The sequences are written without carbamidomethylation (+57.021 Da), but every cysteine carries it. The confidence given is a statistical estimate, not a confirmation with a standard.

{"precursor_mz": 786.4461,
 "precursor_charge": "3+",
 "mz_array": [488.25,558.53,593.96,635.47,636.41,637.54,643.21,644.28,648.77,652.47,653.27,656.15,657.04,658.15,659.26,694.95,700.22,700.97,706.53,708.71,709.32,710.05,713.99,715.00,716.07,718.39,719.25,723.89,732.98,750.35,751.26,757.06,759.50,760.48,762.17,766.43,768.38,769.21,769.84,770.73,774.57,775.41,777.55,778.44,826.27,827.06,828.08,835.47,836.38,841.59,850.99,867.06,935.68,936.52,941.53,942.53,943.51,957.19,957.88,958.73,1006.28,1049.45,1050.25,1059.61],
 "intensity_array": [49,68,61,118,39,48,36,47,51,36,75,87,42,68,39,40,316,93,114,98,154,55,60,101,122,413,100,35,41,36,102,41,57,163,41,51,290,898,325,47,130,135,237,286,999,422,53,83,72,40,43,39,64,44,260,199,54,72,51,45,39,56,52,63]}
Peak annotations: y4 at 488.25 | y9 at 941.53 | b15 2+ at 709.32 | b14-H2O 2+ at 635.47 | y9 isotope at 942.53
Suggested sequence: VAVHPSLGVIAAATEPSVAVQVNK, probability 0.90
PTMs: none
Monoisotopic mass: 2356.3114 Da
Intensity explained: 10%
Bonds covered: 2 of 23
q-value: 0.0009
Protein: Uncharacterized protein (CHLRE_08g366150v5, A0A2K3DGW4)
Organism: Chlamydomonas reinhardtii

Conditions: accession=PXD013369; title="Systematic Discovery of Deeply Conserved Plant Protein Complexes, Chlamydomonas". Organism: Chlamydomonas reinhardtii. Recorded for this sample: run type: fraction series; strain: UTEX 2337 (cell wall-less); material: whole cells; extract: nuclear extract (CelLytic PN kit); method: size exclusion fractionation (BioSep-SEC-s4000), Orbitrap Fusion; fraction: 14. The digesting enzyme was trypsin. MS2 resolution: low (0.5 m/z tolerance).